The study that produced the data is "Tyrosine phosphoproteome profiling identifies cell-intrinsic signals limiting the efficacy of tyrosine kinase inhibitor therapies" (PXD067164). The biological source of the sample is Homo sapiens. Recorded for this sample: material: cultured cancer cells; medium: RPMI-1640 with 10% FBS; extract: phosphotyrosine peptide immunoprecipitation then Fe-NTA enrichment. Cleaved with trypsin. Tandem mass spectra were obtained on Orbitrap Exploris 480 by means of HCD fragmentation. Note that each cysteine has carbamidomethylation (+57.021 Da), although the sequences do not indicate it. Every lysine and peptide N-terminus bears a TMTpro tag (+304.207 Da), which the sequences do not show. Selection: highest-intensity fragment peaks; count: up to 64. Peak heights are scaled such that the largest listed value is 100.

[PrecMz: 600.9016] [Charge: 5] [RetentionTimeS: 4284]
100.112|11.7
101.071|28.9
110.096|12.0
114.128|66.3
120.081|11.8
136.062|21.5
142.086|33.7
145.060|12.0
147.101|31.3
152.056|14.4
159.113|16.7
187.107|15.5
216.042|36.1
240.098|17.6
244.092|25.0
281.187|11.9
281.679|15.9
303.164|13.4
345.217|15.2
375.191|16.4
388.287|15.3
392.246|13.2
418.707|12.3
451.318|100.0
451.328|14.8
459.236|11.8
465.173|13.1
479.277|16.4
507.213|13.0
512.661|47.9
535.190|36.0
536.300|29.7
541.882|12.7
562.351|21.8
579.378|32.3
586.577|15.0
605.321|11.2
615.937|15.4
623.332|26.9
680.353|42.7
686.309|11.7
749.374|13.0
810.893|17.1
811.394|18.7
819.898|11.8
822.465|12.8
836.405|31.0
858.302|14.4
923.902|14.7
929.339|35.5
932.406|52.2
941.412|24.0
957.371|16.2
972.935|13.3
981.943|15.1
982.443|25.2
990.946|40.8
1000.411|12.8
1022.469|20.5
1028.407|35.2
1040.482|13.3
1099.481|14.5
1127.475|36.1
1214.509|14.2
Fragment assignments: [(101.071, "imm. Q"), (145.060, "internal-SG"), (159.113, "internal-SV-CO"), (187.107, "internal-SV"), (216.042, "imm. Y(ph)"), (244.092, "internal-DQ"), (281.679, "y2-NH3++"), (392.246, "b1"), (451.318, "y1"), (479.277, "b2"), (536.300, "b3"), (562.351, "y2-NH3"), (579.378, "y2"), (605.321, "b4-H2O"), (623.332, "b4"), (680.353, "b5"), (749.374, "b6-H2O"), (810.893, "b14-H2O++"), (811.394, "b14-H2O++ 13C"), (819.898, "b14++"), (822.465, "y4"), (836.405, "b7-H2O"), (932.406, "b15-H2O++"), (941.412, "b15++"), (981.943, "b16-H2O++"), (982.443, "b16-NH3++"), (990.946, "b16++"), (1040.482, "b17++")]
Peptide: SSGSGSSVADERVDY[+79.9663]VVVDQQK - 50% or SSGSGS[+79.9663]SVADERVDYVVVDQQK - 35% or SSGSGSS[+79.9663]VADERVDYVVVDQQK - 5%
These differ only in where the modification sits.
Source protein: GRB2-associated-binding protein 1 (GAB1, Q13480)